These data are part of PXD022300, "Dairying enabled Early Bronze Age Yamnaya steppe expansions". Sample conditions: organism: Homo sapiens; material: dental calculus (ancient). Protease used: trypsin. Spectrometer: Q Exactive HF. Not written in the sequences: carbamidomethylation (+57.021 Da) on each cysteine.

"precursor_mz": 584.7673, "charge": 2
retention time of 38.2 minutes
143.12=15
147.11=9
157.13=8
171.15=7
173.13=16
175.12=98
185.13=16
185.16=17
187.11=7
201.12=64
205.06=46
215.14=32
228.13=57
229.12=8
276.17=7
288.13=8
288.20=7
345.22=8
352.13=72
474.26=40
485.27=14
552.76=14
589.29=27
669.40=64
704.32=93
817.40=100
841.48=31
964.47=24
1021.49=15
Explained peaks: 175.12 [y1] | 288.20 [y2] | 345.22 [y3] | 474.26 [y4] | 589.29 [y5] | 704.32 [y6] | 817.40 [y7] | 964.47 [y8] | 1021.49 [y9] | 205.06 [b2] | 352.13 [b3] | 288.13 [b3-CH4SO] | 552.76 [parent-CH4SO^2] | 201.12 [internal ID-CO] | 229.12 [internal ID]
Best candidate: M(ox)GFIDDEGLR
Confidence: firm
Intensity explained: 67%; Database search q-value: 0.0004; Precursor neutral mass: 1167.520 Da; Residues the ladder does not order: none